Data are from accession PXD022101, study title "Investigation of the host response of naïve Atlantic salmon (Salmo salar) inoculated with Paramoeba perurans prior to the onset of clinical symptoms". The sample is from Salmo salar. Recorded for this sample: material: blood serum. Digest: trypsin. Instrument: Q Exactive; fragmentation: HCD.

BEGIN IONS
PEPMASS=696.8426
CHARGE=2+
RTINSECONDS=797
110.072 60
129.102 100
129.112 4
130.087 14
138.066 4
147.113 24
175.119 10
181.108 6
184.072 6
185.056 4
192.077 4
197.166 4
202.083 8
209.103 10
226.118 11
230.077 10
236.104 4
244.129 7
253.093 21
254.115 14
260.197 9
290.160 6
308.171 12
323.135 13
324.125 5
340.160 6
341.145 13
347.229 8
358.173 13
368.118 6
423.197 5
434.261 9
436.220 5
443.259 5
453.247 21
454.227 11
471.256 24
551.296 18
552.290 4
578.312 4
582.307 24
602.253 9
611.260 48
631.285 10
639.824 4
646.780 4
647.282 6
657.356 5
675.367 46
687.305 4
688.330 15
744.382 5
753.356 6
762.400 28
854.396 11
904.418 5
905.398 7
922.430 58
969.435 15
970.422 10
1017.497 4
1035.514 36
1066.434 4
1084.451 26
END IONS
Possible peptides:
* NDKLC[Carbamidomethyl]SPGSSSIK (99%)
Modifications: carbamidomethylation on C5
Chemical formula: C56H97N17O22S
Precursor error: -0.6 ppm
Bonds covered: 11 of 12
From protein: Complement C4 (LOC106573398, A0ABM3EVL7)
Protein positions: 857-869
Species: Salmo salar
Observed mass: 1391.671 Da
Residues whose order the peaks leave open: G8-S9
Peak labels:
129.102  y1-H2O
130.087  y1-NH3
147.113  y1
202.083  a2
230.077  b2
244.129  internal-DK
260.197  y2
340.160  b3-H2O
341.145  b3-NH3
347.229  y3
358.173  b3
434.261  y4
443.259  a4
453.247  b4-H2O
454.227  b4-NH3
471.256  b4
578.312  y6
582.307  y11^2+
631.285  b5
639.824  y12^2+
657.356  y7-H2O
675.367  y7
688.330  precursor-NH3^2+
744.382  y8-H2O
762.400  y8
904.418  y9-H2O
905.398  y9-NH3
922.430  y9
1017.497  y10-H2O
1035.514  y10